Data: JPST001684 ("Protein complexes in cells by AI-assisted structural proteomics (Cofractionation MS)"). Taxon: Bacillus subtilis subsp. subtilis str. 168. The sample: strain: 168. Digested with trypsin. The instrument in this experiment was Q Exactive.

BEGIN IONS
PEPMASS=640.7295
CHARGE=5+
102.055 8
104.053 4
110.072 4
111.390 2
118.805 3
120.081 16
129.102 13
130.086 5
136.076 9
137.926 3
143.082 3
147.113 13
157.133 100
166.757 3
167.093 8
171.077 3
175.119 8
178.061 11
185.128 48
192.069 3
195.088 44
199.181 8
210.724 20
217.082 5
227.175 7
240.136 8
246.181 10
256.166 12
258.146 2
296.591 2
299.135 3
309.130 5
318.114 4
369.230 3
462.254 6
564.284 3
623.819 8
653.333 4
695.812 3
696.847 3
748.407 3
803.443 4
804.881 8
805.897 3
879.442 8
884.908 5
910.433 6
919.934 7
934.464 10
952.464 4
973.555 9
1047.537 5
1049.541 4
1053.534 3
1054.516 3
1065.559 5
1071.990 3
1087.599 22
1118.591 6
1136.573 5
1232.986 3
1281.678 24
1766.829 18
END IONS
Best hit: ALAAGGHAVMLGSLLAGTSESPGETEIYQGRR
Conf.: fairly confident
Formula: C136H223N41O46S | Share of listed intensity explained: 59% | Bonds covered: 12 of 31 | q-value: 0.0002 | Source protein: Inosine-5'-monophosphate dehydrogenase (guaB, P21879) | Location: 353-384 | Measured neutral mass: 3198.611 Da | Order not shown by the fragments: A1-L2, A4-V9, L11-G12, L14-A16, G17-T18, S19-E20, P22-Q29, G30-R31
Interpreted peaks: 102.055 imm(E); 104.053 imm(M); 110.072 imm(H); 130.086 y3(3+); 136.076 imm(Y); 143.082 int AA; 157.133 a2; 167.093 int GH-28; 175.119 y1; 185.128 b2; 195.088 int GH; 199.181 int LL-28; 217.082 int SE; 227.175 int LL; 240.136 int LGS-18; 256.166 b3; 258.146 int LGS; 653.333 y11(2+); 696.847 y12(2+); 748.407 b9; 804.881 y14(2+); 879.442 b10; 910.433 y17-18(2+); 1049.541 b12; 1118.591 b13-18; 1136.573 b13; 1766.829 y16